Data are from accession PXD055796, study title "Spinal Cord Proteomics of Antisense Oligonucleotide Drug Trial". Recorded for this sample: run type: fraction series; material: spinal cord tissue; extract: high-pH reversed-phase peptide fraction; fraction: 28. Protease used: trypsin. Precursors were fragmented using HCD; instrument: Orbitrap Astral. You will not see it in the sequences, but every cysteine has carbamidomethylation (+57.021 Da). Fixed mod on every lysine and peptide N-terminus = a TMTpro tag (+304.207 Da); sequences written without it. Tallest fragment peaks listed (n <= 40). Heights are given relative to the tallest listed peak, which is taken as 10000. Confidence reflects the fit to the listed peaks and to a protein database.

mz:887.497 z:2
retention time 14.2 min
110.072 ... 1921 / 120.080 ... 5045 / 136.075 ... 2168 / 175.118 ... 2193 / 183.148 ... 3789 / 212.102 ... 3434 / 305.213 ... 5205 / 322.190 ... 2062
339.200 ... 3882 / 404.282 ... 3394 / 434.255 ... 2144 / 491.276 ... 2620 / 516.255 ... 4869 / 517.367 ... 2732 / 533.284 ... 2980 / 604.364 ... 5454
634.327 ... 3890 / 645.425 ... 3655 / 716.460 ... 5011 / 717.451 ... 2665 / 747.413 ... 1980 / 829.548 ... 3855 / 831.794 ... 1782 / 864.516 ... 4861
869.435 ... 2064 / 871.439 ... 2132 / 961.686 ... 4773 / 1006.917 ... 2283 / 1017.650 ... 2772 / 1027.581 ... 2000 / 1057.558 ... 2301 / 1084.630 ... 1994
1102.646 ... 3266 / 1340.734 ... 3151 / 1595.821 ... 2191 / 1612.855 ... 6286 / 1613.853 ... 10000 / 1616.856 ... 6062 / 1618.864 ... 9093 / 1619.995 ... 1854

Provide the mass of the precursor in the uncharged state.
Neutral mass = 2 × (m/z − 1.00728) = 1772.979 Da.

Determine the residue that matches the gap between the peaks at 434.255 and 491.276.
The residue mass of glycine (G) is 57.021, which matches the gap of 57.021.

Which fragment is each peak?
  120.080 immonium F
  136.075 immonium Y
  175.118 y1
  305.213 whole tag
  322.190 y2
  434.255 b1
  491.276 b2
  516.255 y4-NH3
  533.284 y4
  604.364 b3
  634.327 y5
  717.451 b4
  747.413 y6
  864.516 b5
  1027.581 b6
  1057.558 y8
  1340.734 y11

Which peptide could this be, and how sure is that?
EGILFYITPNFR
ID confidence: very strong

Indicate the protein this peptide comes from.
Sodium- and chloride-dependent GABA transporter 1 (SLC6A1, P30531), residues 266 to 277.

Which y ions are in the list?
y1, y2, y4, y5, y6, y8 and y11.